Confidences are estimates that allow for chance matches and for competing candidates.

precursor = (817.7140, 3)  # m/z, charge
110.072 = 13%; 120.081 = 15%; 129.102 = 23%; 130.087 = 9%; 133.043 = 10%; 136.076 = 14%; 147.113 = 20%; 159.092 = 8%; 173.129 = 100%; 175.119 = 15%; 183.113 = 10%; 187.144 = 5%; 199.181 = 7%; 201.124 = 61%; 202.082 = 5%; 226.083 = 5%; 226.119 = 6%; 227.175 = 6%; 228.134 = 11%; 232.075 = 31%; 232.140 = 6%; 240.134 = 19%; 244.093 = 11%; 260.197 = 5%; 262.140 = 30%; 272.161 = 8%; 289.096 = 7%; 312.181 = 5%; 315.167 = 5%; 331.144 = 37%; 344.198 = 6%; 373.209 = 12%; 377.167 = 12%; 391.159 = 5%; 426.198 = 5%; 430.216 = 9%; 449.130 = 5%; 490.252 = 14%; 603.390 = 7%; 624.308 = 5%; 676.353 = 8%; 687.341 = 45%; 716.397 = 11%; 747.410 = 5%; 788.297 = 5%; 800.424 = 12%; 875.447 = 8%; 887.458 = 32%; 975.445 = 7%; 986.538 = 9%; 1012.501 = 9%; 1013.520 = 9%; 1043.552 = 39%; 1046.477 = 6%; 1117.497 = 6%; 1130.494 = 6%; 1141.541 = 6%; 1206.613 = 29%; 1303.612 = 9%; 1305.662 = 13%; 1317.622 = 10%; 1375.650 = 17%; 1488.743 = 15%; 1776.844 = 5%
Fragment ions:
ion	m/z
y1 +K	147.11
y2 +D	262.14
y3 +D	377.17
y4 +L	490.25
y6 +SV	676.35
y8 +AQ	875.45
y9 +H	1012.50
y10 +E	1141.54
y12 +AY	1375.65
y13 +L	1488.74
b2 +TV	201.12
y1-H2O	129.10
y1-NH3	130.09
y19-NH3^2	1117.50
b2-H2O	183.11
b10-NH3	1130.49
a2	173.13
int(NS)	202.08
int(IN)	228.13
int(C(+57.02)Q)	289.10
int(INS)	315.17
int(C(+57.02)C(+57.02)Q)	449.13
imm. H	110.07
imm. C(cam)	133.04
imm. Y	136.08
Putative peptide: TVINSC(+57.02)C(+57.02)QLAYEHAQSVLDDK [0.99]
Modifications: carbamidomethylation on C6 and carbamidomethylation on C7
Intensity explained: 47%
Backbone bonds with an ion: 11 of 20

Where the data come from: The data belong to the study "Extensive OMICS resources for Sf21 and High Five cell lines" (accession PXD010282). The study covers Spodoptera frugiperda and Trichoplusia ni. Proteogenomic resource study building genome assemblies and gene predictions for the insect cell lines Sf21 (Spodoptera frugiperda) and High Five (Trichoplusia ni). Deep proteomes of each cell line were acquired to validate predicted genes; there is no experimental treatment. Protease used: trypsin. Fragment peaks have been charge-reduced to 1+ wherever their charge could be determined.